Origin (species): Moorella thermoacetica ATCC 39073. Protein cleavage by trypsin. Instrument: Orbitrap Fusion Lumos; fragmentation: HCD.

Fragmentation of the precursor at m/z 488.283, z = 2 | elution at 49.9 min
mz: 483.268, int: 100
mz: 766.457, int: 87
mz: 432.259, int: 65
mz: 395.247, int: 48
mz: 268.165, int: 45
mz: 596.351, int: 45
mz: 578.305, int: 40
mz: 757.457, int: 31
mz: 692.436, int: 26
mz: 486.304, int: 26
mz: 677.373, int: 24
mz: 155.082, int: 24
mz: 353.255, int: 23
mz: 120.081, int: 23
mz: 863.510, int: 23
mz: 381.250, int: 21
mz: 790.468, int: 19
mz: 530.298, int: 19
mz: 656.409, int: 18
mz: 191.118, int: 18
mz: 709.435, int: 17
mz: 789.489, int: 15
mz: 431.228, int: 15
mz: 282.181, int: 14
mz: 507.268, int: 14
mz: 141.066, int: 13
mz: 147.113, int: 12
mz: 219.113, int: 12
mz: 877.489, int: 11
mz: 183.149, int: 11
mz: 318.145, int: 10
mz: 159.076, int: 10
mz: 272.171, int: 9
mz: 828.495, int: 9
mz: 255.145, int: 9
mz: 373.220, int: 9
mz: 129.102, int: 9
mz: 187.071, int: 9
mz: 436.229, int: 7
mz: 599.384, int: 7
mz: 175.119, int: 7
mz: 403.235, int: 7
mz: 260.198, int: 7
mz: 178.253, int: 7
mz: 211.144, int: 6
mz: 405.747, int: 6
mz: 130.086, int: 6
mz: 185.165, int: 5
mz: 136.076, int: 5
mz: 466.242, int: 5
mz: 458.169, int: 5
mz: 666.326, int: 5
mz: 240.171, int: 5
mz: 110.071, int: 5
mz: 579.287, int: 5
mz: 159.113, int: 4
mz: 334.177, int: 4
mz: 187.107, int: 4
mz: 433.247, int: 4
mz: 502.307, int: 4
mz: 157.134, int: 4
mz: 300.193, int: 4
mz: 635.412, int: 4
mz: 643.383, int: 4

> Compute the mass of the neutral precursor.
In daltons, 974.551, from (m/z − 1.00728) × 2.

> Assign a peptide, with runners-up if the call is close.
FATGILTPR
Reliability: fairly confident

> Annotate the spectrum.
175.119: y1
272.171: y2
373.220: y3
486.304: y4
599.384: y5
656.409: y6
757.457: y7
828.495: y8
219.113: b2
255.145: y2-NH3
405.747: y8-H2O 2+
191.118: a2
120.081: imm. F
Likely interfering peptide: LPGIIPNPR, 2+, precursor 488.80. Ions: b2 211.144, b3 268.165, b4 381.250, y4 483.268, y5 596.351, y6 709.435, y7 766.457, y8 863.510